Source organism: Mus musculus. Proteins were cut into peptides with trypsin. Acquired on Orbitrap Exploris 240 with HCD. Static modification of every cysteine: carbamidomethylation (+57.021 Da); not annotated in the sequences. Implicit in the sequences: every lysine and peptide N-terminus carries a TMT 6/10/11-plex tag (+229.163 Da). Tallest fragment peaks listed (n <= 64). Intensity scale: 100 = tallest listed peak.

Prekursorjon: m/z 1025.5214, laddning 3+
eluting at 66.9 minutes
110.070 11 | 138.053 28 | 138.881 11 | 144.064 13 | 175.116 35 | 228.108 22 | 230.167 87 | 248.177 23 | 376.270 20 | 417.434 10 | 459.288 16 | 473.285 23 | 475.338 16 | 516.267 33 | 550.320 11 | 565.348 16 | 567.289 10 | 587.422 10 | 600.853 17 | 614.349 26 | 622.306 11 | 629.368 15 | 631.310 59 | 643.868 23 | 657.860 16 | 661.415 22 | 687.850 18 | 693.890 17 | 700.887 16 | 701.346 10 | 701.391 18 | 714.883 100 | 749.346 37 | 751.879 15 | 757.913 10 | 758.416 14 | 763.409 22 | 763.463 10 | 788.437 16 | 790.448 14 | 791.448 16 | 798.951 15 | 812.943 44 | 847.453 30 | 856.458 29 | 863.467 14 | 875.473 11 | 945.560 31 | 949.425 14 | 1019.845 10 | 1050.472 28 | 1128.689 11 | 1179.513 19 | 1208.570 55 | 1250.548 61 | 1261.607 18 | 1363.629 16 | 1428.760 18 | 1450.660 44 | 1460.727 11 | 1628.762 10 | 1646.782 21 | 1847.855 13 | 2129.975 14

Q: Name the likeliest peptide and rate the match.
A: GTEAKPGQSNPVSIAETAETCIAER - 99%

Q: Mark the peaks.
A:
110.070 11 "?" | 138.053 28 "?" | 138.881 11 "?" | 144.064 13 "?" | 175.116 35 "y1" | 228.108 22 "?" | 230.167 87 "intact tag" | 248.177 23 "?" | 376.270 20 "?" | 417.434 10 "?" | 459.288 16 "?" | 473.285 23 "b5 2+" | 475.338 16 "?" | 516.267 33 "?" | 550.320 11 "b7 2+" | 565.348 16 "?" | 567.289 10 "?" | 587.422 10 "?" | 600.853 17 "?" | 614.349 26 "b8 2+" | 622.306 11 "?" | 629.368 15 "?" | 631.310 59 "?" | 643.868 23 "?" | 657.860 16 "b9 2+" | 661.415 22 "?" | 687.850 18 "?" | 693.890 17 "?" | 700.887 16 "?" | 701.346 10 "?" | 701.391 18 "?" | 714.883 100 "b10 2+" | 749.346 37 "y6" | 751.879 15 "?" | 757.913 10 "?" | 758.416 14 "?" | 763.409 22 "b11 2+" | 763.463 10 "?" | 788.437 16 "?" | 790.448 14 "?" | 791.448 16 "?" | 798.951 15 "?" | 812.943 44 "b12 2+" | 847.453 30 "b13-H2O 2+" | 856.458 29 "b13 2+" | 863.467 14 "?" | 875.473 11 "?" | 945.560 31 "b5" | 949.425 14 "y8" | 1019.845 10 "prec-NH3 3+" | 1050.472 28 "y9" | 1128.689 11 "?" | 1179.513 19 "y10" | 1208.570 55 "?" | 1250.548 61 "y11" | 1261.607 18 "?" | 1363.629 16 "y12" | 1428.760 18 "b10" | 1450.660 44 "y13" | 1460.727 11 "?" | 1628.762 10 "y15-H2O" | 1646.782 21 "y15" | 1847.855 13 "y17" | 2129.975 14 "y20"

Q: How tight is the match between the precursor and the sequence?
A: The expected m/z is 1025.5325, making the error -10.8 ppm.

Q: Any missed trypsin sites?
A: The peptide contains none.

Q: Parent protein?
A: Adenomatous polyposis coli protein (Apc, Q61315), residues 2737 to 2761.

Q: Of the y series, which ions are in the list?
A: y1, y6, y8, y9, y10, y11, y12, y13, y15, y17 and y20.